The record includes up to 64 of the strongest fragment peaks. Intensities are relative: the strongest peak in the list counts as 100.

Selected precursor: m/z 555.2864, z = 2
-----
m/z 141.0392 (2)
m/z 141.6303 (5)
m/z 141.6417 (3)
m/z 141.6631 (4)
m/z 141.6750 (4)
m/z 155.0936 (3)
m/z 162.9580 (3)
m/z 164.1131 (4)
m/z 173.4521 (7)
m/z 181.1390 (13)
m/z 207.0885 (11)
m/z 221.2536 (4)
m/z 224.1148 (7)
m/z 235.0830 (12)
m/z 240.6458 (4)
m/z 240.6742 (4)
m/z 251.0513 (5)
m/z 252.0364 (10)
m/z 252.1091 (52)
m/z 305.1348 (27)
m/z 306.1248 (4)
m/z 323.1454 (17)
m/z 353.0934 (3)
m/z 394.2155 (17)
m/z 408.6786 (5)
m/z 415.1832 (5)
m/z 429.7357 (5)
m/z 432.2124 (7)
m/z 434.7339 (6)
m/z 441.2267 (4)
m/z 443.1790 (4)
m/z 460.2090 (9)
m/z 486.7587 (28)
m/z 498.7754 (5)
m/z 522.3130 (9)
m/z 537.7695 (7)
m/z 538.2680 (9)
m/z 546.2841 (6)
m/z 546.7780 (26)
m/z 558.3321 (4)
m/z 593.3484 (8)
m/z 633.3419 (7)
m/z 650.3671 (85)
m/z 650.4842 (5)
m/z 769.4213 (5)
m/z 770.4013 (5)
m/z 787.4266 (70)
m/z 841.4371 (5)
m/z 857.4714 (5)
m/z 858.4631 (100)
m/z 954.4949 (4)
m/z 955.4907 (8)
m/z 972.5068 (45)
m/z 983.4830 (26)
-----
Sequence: HNAHGAGNGLR[Label:13C(6)], very strong, 99%
Monoisotopic mass: 1108.5582 Da | Mass error: +0.1 ppm | Intensity explained: 77% | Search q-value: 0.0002 | Protein: Protein phosphatase 1B (PPM1B, O75688) | Location: 13-23 | Precursor neutral mass: 1108.558 Da
Marked peaks:
164.1131 → y1-NH3
181.1390 → y1
224.1148 → a2
235.0830 → b2-NH3
252.1091 → b2
305.1348 → b3-H2O
323.1454 → b3
394.2155 → y8++
408.6786 → b9++
429.7357 → y9++
432.2124 → a4
443.1790 → b4-NH3
460.2090 → b4
486.7587 → y10++
522.3130 → y5
546.2841 → parent-H2O++
546.7780 → parent-NH3++
593.3484 → y6
633.3419 → y7-NH3
650.3671 → y7
770.4013 → y8-NH3
787.4266 → y8
841.4371 → y9-NH3
858.4631 → y9
972.5068 → y10

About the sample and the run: Species of origin: Homo sapiens. Conditions of this sample: strain: HEK293T; material: cells; extract: FLAG pull-down of PP7-tagged RNA. The protease here was trypsin. Note that the data were acquired on Orbitrap Fusion with HCD fragmentation.